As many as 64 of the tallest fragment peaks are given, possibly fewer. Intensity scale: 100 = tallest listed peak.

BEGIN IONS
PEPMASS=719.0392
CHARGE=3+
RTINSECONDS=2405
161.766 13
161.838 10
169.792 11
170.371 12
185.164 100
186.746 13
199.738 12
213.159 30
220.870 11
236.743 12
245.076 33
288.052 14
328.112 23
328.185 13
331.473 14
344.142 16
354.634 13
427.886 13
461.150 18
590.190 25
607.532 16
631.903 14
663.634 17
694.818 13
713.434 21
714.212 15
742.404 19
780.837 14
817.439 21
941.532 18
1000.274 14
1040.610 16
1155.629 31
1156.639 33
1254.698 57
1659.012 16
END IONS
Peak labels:
- a2, 185.164
- b2, 213.159
- b3, 328.185
- internal DEV, 344.142
- internal DTED, 461.150
- y5, 713.434
- y7, 941.532
- y8, 1040.610
- y9, 1155.629
- y9 iso1, 1156.639
- y10, 1254.698
Best hit: IVDTEDEVVDVLDKFYKK
Est. probability: 90%
PTMs: none; Formula: C98H155N21O33; Calculated monoisotopic mass: 2154.1096 Da; Error: -6.4 ppm; Cleavages seen: 7 of 17; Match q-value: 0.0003; Protein's organism: Flavobacterium johnsoniae

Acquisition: The biological material was derived from Flavobacterium johnsoniae UW101. Sample details: strain: UW101; material: soluble fraction; extract: SDS-PAGE gel bands, trypsin digest. The peptides result from digestion with trypsin. Instrument: Orbitrap Fusion Lumos.